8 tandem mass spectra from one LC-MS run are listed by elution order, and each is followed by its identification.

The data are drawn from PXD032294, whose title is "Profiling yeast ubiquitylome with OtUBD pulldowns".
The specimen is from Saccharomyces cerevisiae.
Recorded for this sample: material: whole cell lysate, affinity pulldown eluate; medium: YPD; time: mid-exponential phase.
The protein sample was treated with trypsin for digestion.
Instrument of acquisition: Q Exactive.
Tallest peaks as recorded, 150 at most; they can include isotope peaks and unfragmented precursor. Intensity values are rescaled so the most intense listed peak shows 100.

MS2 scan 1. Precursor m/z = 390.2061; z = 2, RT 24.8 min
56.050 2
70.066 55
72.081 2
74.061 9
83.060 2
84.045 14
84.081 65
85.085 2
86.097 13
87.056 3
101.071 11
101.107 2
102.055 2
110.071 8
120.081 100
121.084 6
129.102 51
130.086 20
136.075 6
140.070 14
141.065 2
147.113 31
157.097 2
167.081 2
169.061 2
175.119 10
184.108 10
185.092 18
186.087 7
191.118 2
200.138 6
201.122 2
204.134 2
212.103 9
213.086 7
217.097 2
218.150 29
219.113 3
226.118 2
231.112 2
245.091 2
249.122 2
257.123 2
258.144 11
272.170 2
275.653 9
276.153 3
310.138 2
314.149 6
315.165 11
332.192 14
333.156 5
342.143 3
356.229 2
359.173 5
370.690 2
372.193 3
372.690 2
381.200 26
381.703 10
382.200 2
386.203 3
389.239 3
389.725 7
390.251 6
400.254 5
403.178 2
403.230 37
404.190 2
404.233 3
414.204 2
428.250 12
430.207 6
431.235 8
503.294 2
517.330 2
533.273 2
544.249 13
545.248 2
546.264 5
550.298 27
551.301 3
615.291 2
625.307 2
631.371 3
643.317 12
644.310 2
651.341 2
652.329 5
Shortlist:
1) QTFANAK: 0.99
Error: +0.4 ppm
Share of listed intensity explained: 68%
Precursor neutral mass: 778.398 Da
Labelled peaks: 74.061 -> imm T; 84.045 -> imm Q-NH3; 84.081 -> imm K-NH3; 85.085 -> imm K-NH3 M+1; 87.056 -> imm N; 101.071 -> a1; 101.107 -> imm K; 120.081 -> imm F; 121.084 -> imm F M+1; 129.102 -> y1-H2O; 130.086 -> y1-NH3; 147.113 -> y1; 186.087 -> int. AN; 191.118 -> int. FA-CO; 200.138 -> y2-H2O; 201.122 -> y2-NH3; 212.103 -> b2-H2O; 213.086 -> b2-NH3; 218.150 -> y2; 219.113 -> int. FA; 231.112 -> int. TF-H2O; 249.122 -> int. TF; 257.123 -> int. ANA; 275.653 -> y5++; 276.153 -> y5++ M+1; 315.165 -> y3-NH3; 332.192 -> y3; 333.156 -> int. FAN; 359.173 -> b3-H2O; 381.200 -> parent-H2O++; 381.703 -> parent-H2O++ M+1; 386.203 -> y4-NH3; 403.230 -> y4; 404.190 -> int. FANA; 404.233 -> y4 M+1; 430.207 -> b4-H2O; 533.273 -> y5-NH3; 544.249 -> b5-H2O; 545.248 -> b5-H2O M+1; 550.298 -> y5; 551.301 -> y5 M+1; 615.291 -> b6-H2O; 651.341 -> y6

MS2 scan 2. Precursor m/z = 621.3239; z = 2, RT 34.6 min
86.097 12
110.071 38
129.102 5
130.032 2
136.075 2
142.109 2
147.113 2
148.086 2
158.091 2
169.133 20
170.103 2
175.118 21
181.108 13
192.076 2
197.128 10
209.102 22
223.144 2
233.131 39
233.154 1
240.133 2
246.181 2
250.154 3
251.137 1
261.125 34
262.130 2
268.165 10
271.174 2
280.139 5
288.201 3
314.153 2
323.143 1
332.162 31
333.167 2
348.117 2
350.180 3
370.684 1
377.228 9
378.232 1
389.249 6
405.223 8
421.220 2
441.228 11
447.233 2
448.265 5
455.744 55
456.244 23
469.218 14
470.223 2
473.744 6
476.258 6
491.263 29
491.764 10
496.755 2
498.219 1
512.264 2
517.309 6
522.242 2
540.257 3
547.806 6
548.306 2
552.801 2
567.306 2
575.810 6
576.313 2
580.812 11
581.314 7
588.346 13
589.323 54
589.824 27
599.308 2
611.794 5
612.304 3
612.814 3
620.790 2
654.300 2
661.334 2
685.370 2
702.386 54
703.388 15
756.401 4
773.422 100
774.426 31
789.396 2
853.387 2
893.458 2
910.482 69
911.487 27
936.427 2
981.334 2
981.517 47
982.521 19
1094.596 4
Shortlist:
1) M[Oxidation]LAHANAQTIR: 0.99
Error: -1.1 ppm
Share of listed intensity explained: 88%
Precursor neutral mass: 1240.633 Da
Labelled peaks: 86.097 -> imm L/I; 110.071 -> imm H; 158.091 -> y1-NH3; 175.118 -> y1; 181.108 -> int. AH-CO; 197.128 -> b2-CH4SO; 209.102 -> int. AH; 233.131 -> a2; 261.125 -> b2; 262.130 -> b2 M+1; 268.165 -> b3-CH4SO; 271.174 -> y2-NH3; 280.139 -> int. AHA; 288.201 -> y2; 314.153 -> b3-H2O; 323.143 -> int. HAN; 332.162 -> b3; 333.167 -> b3 M+1; 389.249 -> y3; 405.223 -> b4-CH4SO; 441.228 -> a4; 447.233 -> y8-NH3++; 455.744 -> y8++; 456.244 -> y8++ M+1; 469.218 -> b4; 470.223 -> b4 M+1; 476.258 -> b5-CH4SO; 491.263 -> y9++; 491.764 -> y9++ M+1; 512.264 -> a5; 517.309 -> y4; 522.242 -> b5-H2O; 540.257 -> b5; 547.806 -> y10++; 548.306 -> y10++ M+1; 588.346 -> y5; 589.323 -> parent-CH4SO++; 589.824 -> parent-CH4SO++ M+1; 612.814 -> parent-NH3++; 654.300 -> b6; 661.334 -> b7-CH4SO; 702.386 -> y6; 703.388 -> y6 M+1; 756.401 -> y7-NH3; 773.422 -> y7; 774.426 -> y7 M+1; 789.396 -> b8-CH4SO; 853.387 -> b8; 893.458 -> y8-NH3; 910.482 -> y8; 911.487 -> y8 M+1; 936.427 -> b9-H2O; 981.517 -> y9; 982.521 -> y9 M+1; 1094.596 -> y10

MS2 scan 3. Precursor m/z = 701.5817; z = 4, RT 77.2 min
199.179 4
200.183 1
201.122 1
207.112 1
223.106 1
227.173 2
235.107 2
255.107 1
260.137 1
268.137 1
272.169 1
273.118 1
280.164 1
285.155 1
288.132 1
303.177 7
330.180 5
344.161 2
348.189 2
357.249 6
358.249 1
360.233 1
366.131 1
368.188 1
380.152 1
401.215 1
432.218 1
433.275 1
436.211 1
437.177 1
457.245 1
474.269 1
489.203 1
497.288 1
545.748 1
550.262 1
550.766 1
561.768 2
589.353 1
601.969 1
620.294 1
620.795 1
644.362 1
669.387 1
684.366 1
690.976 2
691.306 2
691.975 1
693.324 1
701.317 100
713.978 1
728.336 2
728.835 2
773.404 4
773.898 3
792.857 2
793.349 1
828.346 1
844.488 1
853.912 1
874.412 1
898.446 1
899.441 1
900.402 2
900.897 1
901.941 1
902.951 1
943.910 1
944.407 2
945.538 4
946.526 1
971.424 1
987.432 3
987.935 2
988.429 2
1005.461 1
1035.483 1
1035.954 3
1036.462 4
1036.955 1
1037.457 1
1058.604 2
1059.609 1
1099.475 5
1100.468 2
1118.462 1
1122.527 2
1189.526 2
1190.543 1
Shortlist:
1) FSIIAGGSPSSSQEAFDSHGNTEHGRK: 0.90
Error: +0.7 ppm
Share of listed intensity explained: 24%
Precursor neutral mass: 2802.298 Da
Labelled peaks: 207.112 -> a2; 235.107 -> b2; 255.107 -> int. GNT-H2O; 273.118 -> int. GNT; 330.180 -> b3-H2O; 348.189 -> b3; 360.233 -> y3; 497.288 -> y4; 561.768 -> y10++; 690.976 -> y19+++; 691.306 -> y19+++ M+1; 728.336 -> y13++; 728.835 -> y13++ M+1; 792.857 -> y14++; 898.446 -> y8; 900.402 -> y16++; 900.897 -> y16++ M+1; 943.910 -> y17++; 944.407 -> y17++ M+1; 987.432 -> y18++; 987.935 -> y18++ M+1; 988.429 -> y18++ M+2; 1035.954 -> y19++; 1036.462 -> y19++ M+1; 1036.955 -> y19++ M+2; 1037.457 -> y19++ M+3; 1099.475 -> y21-NH3++; 1122.527 -> y10

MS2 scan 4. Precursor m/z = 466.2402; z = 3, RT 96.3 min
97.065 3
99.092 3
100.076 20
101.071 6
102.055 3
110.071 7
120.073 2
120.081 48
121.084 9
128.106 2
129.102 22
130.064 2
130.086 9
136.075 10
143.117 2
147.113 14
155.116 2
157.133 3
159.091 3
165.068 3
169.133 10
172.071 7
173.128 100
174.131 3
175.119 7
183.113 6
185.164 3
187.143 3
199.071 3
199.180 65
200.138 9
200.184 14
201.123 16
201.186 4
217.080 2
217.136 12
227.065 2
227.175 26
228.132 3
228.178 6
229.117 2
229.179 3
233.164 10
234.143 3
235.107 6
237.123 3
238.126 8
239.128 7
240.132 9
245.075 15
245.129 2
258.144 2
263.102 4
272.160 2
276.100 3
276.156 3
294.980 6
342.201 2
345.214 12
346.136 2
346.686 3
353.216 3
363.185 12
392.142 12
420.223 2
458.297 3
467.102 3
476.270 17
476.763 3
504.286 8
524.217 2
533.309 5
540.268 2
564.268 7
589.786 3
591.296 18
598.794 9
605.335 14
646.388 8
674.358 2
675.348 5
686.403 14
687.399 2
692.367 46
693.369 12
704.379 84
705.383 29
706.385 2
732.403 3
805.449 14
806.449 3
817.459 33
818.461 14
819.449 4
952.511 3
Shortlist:
1) SLEDFLSTSNRK: 0.99
Error: -0.5 ppm
Share of listed intensity explained: 37%
Precursor neutral mass: 1395.699 Da
Labelled peaks: 102.055 -> imm E; 120.081 -> imm F; 121.084 -> imm F M+1; 129.102 -> y1-H2O; 130.086 -> y1-NH3; 147.113 -> y1; 173.128 -> a2; 174.131 -> a2 M+1; 183.113 -> b2-H2O; 201.123 -> b2; 346.686 -> y6++; 392.142 -> int. EDF; 476.763 -> y8++; 504.286 -> y4; 589.786 -> y10-H2O++; 598.794 -> y10++; 605.335 -> y5; 674.358 -> y6-H2O; 692.367 -> y6; 693.369 -> y6 M+1; 805.449 -> y7; 806.449 -> y7 M+1; 952.511 -> y8

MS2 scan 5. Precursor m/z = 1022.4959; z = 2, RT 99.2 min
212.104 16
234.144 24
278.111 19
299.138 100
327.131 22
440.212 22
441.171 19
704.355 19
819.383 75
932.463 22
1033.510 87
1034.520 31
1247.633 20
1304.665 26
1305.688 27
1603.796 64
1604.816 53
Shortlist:
1) YYNPTTGTITIDNQDISK: 0.99
Error: -1.2 ppm
Share of listed intensity explained: 82%
Precursor neutral mass: 2042.977 Da
Labelled peaks: 234.144 -> y2; 278.111 -> int. YN; 299.138 -> a2; 327.131 -> b2; 441.171 -> b3; 704.355 -> y6; 819.383 -> y7; 932.463 -> y8; 1033.510 -> y9; 1034.520 -> y9 M+1; 1247.633 -> y11; 1304.665 -> y12; 1603.796 -> y15

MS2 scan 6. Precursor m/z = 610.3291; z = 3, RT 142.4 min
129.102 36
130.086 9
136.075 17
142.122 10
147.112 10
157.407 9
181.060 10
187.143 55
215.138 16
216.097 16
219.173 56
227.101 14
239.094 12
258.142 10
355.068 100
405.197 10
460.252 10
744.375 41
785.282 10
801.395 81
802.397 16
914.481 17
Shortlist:
1) LTSWIVSQIGPEIEEK: 0.90
Error: +2.0 ppm
Share of listed intensity explained: 59%
Precursor neutral mass: 1827.965 Da
Labelled peaks: 129.102 -> y1-H2O; 130.086 -> y1-NH3; 147.112 -> y1; 187.143 -> a2; 215.138 -> b2; 216.097 -> int. SQ; 227.101 -> int. PE; 258.142 -> y2-H2O; 405.197 -> y3; 744.375 -> y6; 801.395 -> y7; 802.397 -> y7 M+1; 914.481 -> y8

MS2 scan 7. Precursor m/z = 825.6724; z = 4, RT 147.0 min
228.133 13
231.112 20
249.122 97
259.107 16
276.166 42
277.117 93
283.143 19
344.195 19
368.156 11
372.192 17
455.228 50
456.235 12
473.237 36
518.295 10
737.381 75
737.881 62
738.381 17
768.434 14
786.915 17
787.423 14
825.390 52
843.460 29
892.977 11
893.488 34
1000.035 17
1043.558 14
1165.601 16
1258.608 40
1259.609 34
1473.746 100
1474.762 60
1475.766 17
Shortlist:
1) EFLTFYGLNESDVVLVPNKDNHHLLETR: 0.90
Error: -0.5 ppm
Share of listed intensity explained: 70%
Precursor neutral mass: 3298.660 Da
Labelled peaks: 228.133 -> int. LN; 249.122 -> a2; 259.107 -> b2-H2O; 276.166 -> y2; 277.117 -> b2; 372.192 -> b3-H2O; 473.237 -> b4-H2O; 518.295 -> y4; 737.381 -> y12++; 737.881 -> y12++ M+1; 738.381 -> y12++ M+2; 768.434 -> y6; 786.915 -> y13++; 787.423 -> y13++ M+1; 843.460 -> y14++; 1000.035 -> y17++; 1043.558 -> y18++; 1473.746 -> y12; 1474.762 -> y12 M+1; 1475.766 -> y12 M+2

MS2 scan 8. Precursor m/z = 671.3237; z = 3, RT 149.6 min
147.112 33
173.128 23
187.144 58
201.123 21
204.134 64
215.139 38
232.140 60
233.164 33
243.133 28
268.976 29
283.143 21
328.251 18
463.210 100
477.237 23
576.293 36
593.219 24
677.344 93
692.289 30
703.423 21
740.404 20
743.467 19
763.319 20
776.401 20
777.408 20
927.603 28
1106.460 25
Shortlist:
1) FYTNEFGTYLVTIGSDGK: 0.90
Error: -4.1 ppm
Share of listed intensity explained: 59%
Precursor neutral mass: 2010.949 Da
Labelled peaks: 147.112 -> y1; 173.128 -> int. VT-CO; 187.144 -> int. TI-CO; 201.123 -> int. VT; 204.134 -> y2; 215.139 -> int. TI; 283.143 -> a2; 463.210 -> y5; 576.293 -> y6; 677.344 -> y7; 776.401 -> y8; 1106.460 -> b9-NH3